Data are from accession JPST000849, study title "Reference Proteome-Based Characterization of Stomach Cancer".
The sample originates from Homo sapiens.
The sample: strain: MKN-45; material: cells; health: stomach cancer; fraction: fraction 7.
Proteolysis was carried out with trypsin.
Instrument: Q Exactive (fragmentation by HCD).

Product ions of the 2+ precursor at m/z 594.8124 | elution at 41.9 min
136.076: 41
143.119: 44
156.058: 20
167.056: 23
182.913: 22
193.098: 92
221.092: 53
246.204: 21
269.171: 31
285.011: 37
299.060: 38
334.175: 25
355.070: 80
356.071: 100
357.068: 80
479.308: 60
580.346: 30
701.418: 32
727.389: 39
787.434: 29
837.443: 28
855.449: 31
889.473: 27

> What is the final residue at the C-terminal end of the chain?
Lysine (K)

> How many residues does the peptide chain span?
10 residues.

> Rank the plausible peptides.
1. GYIQM(ox)TPLNK(+8) (0.99)

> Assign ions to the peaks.
m/z 269.17: y2
m/z 479.31: y4
m/z 580.35: y5
m/z 727.39: y6
m/z 855.45: y7
m/z 221.09: b2
m/z 334.18: b3
m/z 837.44: y7-H2O
m/z 193.10: a2
m/z 136.08: imm. Y

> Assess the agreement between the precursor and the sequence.
From the calculated m/z, 594.8123, an error of +0.2 ppm follows.

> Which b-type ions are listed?
b2 and b3.

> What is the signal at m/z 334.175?
Peak at m/z 334.175, assigned b3: the first 3 residues (GYI), charge 1+.

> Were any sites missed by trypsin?
Zero missed sites.